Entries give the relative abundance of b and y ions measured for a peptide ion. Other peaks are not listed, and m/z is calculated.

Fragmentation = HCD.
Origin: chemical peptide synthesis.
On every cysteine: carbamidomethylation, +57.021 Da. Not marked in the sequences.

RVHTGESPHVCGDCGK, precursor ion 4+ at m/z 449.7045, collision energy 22
197.121 → 40 "b3^2+"
247.645 → 40 "b4^2+"
334.502 → 80 "b9^3+"
364.165 → 40 "y3"
367.525 → 20 "b10^3+"
393.236 → 80 "b3"
398.160 → 80 "y7^2+"
468.527 → 100 "y13^3+"
478.218 → 80 "b13^3+"
501.249 → 100 "b9^2+"
536.213 → 20 "y5"
558.732 → 20 "y10^2+"
623.253 → 20 "y11^2+"
651.764 → 100 "y12^2+"
696.244 → 60 "y6"
702.288 → 40 "y13^2+"
795.312 → 20 "y7"

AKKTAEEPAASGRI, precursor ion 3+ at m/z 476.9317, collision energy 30
200.139 → 7 "b2"
315.184 → 3 "b6^2+"
328.234 → 2 "b3"
336.195 → 100 "y7^2+"
345.224 → 11 "y3"
379.706 → 15 "b7^2+"
428.232 → 24 "b8^2+"
432.257 → 47 "y4"
463.751 → 11 "b9^2+"
499.269 → 3 "b10^2+"
500.319 → 3 "b5"
503.294 → 93 "y5"
574.331 → 55 "y6"
615.328 → 8 "y12^2+"
629.362 → 8 "b6"
671.383 → 55 "y7"
679.375 → 1 "y13^2+"
758.404 → 26 "b7"
800.426 → 2 "y8"
926.494 → 2 "b9"

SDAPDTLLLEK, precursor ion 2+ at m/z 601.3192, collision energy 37
147.113 → 15 "y1"
203.066 → 100 "b2"
274.103 → 11 "b3"
276.155 → 17 "y2"
389.239 → 24 "y3"
464.771 → 35 "y8^2+"
500.290 → 1 "y9^2+"
502.324 → 21 "y4"
615.408 → 9 "y5"
716.455 → 21 "y6"
831.482 → 32 "y7"
928.535 → 26 "y8"
999.572 → 4 "y9"

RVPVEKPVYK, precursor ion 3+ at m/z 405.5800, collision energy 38
147.113 → 29 "y1"
177.118 → 2 "b3^2+"
253.652 → 8 "y4^2+"
256.177 → 100 "b2"
310.176 → 62 "y2"
353.230 → 5 "b3"
403.748 → 5 "b7^2+"
409.245 → 12 "y3"
452.298 → 34 "b4"
506.297 → 35 "y4"
581.341 → 42 "b5"
634.392 → 4 "y5"
709.436 → 22 "b6"
763.435 → 3 "y6"

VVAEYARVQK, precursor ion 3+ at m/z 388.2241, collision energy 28
147.113 → 16 "y1"
199.144 → 21 "b2"
275.171 → 3 "y2"
382.724 → 26 "y6^2+"
447.246 → 24 "y7^2+"
482.764 → 100 "y8^2+"
530.341 → 9 "y4"
532.298 → 24 "y9^2+"
601.378 → 30 "y5"
764.441 → 89 "y6"
893.484 → 31 "y7"
964.521 → 17 "y8"

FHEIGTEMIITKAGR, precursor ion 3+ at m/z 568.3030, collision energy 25
175.119 → 3 "y1"
232.140 → 2 "y2"
266.664 → 6 "y5^2+"
285.135 → 61 "b2"
303.178 → 9 "y3"
323.206 → 11 "y6^2+"
379.748 → 6 "y7^2+"
407.690 → 1 "b7^2+"
414.177 → 22 "b3"
431.272 → 12 "y4"
445.268 → 8 "y8^2+"
473.210 → 4 "b8^2+"
509.789 → 2 "y9^2+"
527.261 → 7 "b4"
529.752 → 6 "b9^2+"
532.320 → 39 "y5"
560.313 → 6 "y10^2+"
584.283 → 1 "b5"
586.294 → 1 "b10^2+"
588.824 → 34 "y11^2+"
636.818 → 1 "b11^2+"
645.366 → 30 "y12^2+"
645.404 → 23 "y6"
685.330 → 2 "b6"
709.887 → 100 "y13^2+"
736.384 → 3 "b13^2+"
758.488 → 8 "y7"
814.373 → 13 "b7"
889.529 → 4 "y8"
945.413 → 17 "b8"
1018.571 → 2 "y9"
1058.498 → 10 "b9"
1171.582 → 3 "b10"
1176.641 → 2 "y11"

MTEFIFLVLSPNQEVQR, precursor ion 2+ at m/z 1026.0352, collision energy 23
175.119 → 4 "y1"
303.178 → 4 "y2"
362.138 → 1 "b3"
402.246 → 2 "y3"
509.206 → 5 "b4"
622.291 → 9 "b5"
769.359 → 11 "b6"
870.443 → 67 "y7"
882.443 → 15 "b7"
957.475 → 100 "y8"
981.511 → 33 "b8"
1070.559 → 58 "y9"
1094.595 → 28 "b9"
1169.627 → 31 "y10"
1181.627 → 15 "b10"
1282.711 → 13 "y11"
1429.780 → 20 "y12"

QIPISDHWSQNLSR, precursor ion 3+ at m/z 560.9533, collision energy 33
175.119 → 6 "y1"
242.150 → 15 "b2"
262.151 → 6 "y2"
375.235 → 4 "y3"
445.728 → 1 "y7^2+"
489.278 → 8 "y4"
514.257 → 16 "y8^2+"
571.771 → 4 "y9^2+"
615.286 → 39 "y10^2+"
617.337 → 9 "y5"
671.829 → 18 "y11^2+"
704.369 → 37 "y6"
720.355 → 100 "y12^2+"
890.448 → 23 "y7"
1027.507 → 8 "y8"
1142.534 → 3 "y9"
1229.566 → 10 "y10"

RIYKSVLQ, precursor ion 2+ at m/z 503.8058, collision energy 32
147.076 → 100 "y1"
260.160 → 57 "y2"
270.192 → 3 "b2"
324.695 → 5 "b5^2+"
374.229 → 11 "b6^2+"
430.771 → 9 "b7^2+"
433.256 → 16 "b3"
561.351 → 35 "b4"
648.383 → 17 "b5"
747.451 → 52 "b6"
860.535 → 59 "b7"